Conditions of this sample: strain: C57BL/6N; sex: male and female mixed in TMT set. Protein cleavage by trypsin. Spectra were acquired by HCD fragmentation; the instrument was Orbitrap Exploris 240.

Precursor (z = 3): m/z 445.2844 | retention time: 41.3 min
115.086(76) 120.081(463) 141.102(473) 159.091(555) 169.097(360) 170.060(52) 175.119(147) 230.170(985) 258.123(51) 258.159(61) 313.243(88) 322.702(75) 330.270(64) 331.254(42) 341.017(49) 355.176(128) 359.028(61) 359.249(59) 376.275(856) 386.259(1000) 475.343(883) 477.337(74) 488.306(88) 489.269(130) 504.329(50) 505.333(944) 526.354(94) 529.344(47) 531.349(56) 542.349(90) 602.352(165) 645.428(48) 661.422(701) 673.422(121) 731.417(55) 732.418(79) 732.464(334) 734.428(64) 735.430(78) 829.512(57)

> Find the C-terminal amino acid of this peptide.
That is lysine (K).

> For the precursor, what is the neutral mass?
1332.831 Da. Working: subtract the proton mass 1.00728 from the m/z, then multiply by 3.

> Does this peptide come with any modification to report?
Reportable modification: yes; a TMT 6/10/11-plex tag on K2 and a TMT 6/10/11-plex tag on K7.

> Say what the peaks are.
376.275	y1
475.343	y2
661.422	y3
732.464	y4
829.512	y5
505.333	b2
673.422	b4
359.249	y1-NH3
322.702	y3-NH3++
488.306	b2-NH3
477.337	a2
645.428	a4
141.102	int(PA-CO)
169.097	int(PA)
258.123	int(AW)
355.176	int(PAW)
526.354	int(K(tmt)PA)
120.081	immonium F
159.091	immonium W
230.170	tag ion

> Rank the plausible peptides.
FK(tmt)PAWVK(tmt), almost certain

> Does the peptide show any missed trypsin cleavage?
No missed sites.